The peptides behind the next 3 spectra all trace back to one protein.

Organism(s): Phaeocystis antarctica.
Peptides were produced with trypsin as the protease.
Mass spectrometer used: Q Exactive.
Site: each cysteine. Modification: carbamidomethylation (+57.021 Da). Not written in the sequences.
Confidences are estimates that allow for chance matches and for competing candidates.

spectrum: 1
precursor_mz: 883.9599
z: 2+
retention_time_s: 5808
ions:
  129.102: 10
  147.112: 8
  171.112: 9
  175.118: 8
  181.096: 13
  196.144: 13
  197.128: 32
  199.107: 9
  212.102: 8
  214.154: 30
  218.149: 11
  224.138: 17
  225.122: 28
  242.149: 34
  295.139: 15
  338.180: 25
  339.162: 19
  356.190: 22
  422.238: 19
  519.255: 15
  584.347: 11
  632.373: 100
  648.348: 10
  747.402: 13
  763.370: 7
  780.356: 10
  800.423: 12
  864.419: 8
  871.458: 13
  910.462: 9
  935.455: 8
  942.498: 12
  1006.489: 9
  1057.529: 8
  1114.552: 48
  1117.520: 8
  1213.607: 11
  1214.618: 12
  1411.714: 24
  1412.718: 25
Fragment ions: 147.112 y1 | 218.149 y2 | 422.238 y4 | 632.373 y6 | 747.402 y7 | 910.462 y8 | 1057.529 y9 | 1114.552 y10 | 1411.714 y13 | 242.149 b2 | 356.190 b3 | 129.102 y1-H2O | 224.138 b2-H2O | 225.122 b2-NH3 | 338.180 b3-H2O | 339.162 b3-NH3 | 1117.520 b10-H2O | 214.154 a2 | 171.112 int(LG) | 181.096 int(PT-H2O) | 199.107 int(PT) | 212.102 int(NP) | 1412.718 y13 M+1
Sequence: QLNPTVGFYDPLGFAK (almost certain)

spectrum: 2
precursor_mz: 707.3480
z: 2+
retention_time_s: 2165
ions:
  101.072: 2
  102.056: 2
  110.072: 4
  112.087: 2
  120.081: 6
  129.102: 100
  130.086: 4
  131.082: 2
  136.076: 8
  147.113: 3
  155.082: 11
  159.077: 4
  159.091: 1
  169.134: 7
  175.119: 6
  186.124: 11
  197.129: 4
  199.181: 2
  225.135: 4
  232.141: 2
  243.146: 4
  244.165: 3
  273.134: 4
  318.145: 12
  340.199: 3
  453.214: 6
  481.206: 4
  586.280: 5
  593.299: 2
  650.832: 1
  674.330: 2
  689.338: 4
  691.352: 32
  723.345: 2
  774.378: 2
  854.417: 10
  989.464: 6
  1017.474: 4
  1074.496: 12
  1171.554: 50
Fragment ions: 175.119 y1 | 232.141 y2 | 691.352 y6 | 854.417 y7 | 1017.474 y8 | 1074.496 y9 | 1171.554 y10 | 586.280 y10++ | 243.146 b3 | 340.199 b4 | 723.345 b7 | 674.330 y6-NH3 | 225.135 b3-H2O | 155.082 int(PG) | 186.124 int(GK) | 318.145 int(PGY) | 481.206 int(PGYY) | 101.072 Imm-Q | 112.087 Imm-R-NH3 | 120.081 Imm-F | 136.076 Imm-Y
Sequence: GGKPGYYPSFQGR (almost certain)

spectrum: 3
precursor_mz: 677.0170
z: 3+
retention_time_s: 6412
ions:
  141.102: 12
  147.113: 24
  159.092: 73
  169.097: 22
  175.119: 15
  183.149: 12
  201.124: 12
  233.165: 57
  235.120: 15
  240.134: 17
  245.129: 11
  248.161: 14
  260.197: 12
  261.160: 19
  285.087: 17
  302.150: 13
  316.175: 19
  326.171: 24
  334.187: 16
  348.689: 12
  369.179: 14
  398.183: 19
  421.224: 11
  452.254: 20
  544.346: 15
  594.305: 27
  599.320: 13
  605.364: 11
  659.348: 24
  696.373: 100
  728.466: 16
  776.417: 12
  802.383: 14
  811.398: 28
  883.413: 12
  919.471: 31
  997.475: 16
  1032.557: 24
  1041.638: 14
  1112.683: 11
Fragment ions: 147.113 y1 | 248.161 y2 | 452.254 y4 | 599.320 y5 | 696.373 y6 | 348.689 y6++ | 811.398 y7 | 997.475 y8 | 398.183 b3 | 594.305 b5 | 919.471 b8 | 1032.557 b9 | 235.120 int(PH) | 245.129 int(PF) | 302.150 int(PFG) | 326.171 int(PLD) | 334.187 int(HPV) | 159.092 Imm-W
Sequence: YPHPVPLDLWDPFGFTK (almost certain)

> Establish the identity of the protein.
Chlorophyll a-b binding protein, chloroplastic (PANT1444_LOCUS19389, A0A7S0I1Q4).

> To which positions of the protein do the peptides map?
QLNPTVGFYDPLGFAK (63-78), GGKPGYYPSFQGR (198-210), YPHPVPLDLWDPFGFTK (211-227).

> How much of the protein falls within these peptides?
Residue count: 46 covered of 228 total (20%).